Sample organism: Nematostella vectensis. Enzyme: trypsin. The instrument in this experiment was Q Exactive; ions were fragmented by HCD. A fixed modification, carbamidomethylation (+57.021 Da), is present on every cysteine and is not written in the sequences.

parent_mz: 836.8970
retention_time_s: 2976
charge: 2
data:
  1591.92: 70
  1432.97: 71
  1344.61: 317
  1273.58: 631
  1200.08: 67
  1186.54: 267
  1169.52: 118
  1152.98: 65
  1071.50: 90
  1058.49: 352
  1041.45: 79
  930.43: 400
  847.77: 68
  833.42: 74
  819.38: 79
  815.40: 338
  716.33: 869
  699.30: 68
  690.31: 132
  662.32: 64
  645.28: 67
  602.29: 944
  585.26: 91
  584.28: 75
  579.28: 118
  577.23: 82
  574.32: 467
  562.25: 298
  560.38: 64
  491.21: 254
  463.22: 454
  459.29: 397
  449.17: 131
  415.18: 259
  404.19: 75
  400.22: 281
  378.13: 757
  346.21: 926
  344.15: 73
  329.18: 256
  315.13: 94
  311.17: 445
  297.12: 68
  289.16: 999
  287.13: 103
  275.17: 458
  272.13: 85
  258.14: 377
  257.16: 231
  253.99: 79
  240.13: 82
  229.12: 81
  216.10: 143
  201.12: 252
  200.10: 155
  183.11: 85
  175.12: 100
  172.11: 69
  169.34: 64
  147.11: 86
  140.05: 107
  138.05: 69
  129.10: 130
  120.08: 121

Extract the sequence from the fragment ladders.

With m/z 836.8970 and charge 2+, the precursor has a neutral mass of 1671.779 Da.

y ladder, read from the C-terminal end, beginning with water plus a proton (19.018):
y1 175.12: +156.10 = R
y2 289.16: +114.04 = N
y3 404.19: +115.03 = D
y5 602.29: +198.10 = a mass that would fit P + T
y6 716.33: +114.04 = N
y7 815.40: +99.07 = V
y8 930.43: +115.03 = D
y9 1058.49: +128.06 = Q
y10 1186.54: +128.05 = Q
y11 1273.58: +87.04 = S
y12 1344.61: +71.03 = A
Last y ion to MH+: 328.18 = an unassigned stretch

b series, read from the N-terminus, beginning at a proton (1.007):
b2 201.12: +200.11 = a mass that would fit L/I + S, or T + V
b3 329.18: +128.06 = Q
b4 400.22: +71.04 = A
b 1071.50: +671.28 = an unassigned stretch

From these steps alone: [gap 200.11]QASQQDVN[gap 198.10]DNR.

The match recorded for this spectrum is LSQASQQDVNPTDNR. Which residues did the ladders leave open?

The gap of 200.11 is LS, calculated 200.116.
The gap of 198.10 is PT, calculated 198.100.
The whole peptide comes to 1671.781 Da, against 1671.779 measured.

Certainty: near certain, 99%
Annotated peaks: y2+ at 289.16 | y5+ at 602.29 | y6+ at 716.33 | y11+ at 1273.58 | b3-H2O+ at 311.17 | y8+ at 930.43 | y9+ at 1058.49 | y7+ at 815.40 | y12+ at 1344.61 | b4+ at 400.22 | y10+ at 1186.54 | b3+ at 329.18 | b2+ at 201.12 | int(QA) at 200.10 | int(SQ) at 216.10 | y10-NH3+ at 1169.52 | int(SQA) at 287.13 | y1+ at 175.12 | y5-NH3+ at 585.26 | b10+ at 1071.50 | b2-H2O+ at 183.11 | y2-NH3+ at 272.13 | y9-NH3+ at 1041.45 | y3+ at 404.19 | y5-H2O+ at 584.28 | int(QA-CO) at 172.11 | y6-NH3+ at 699.30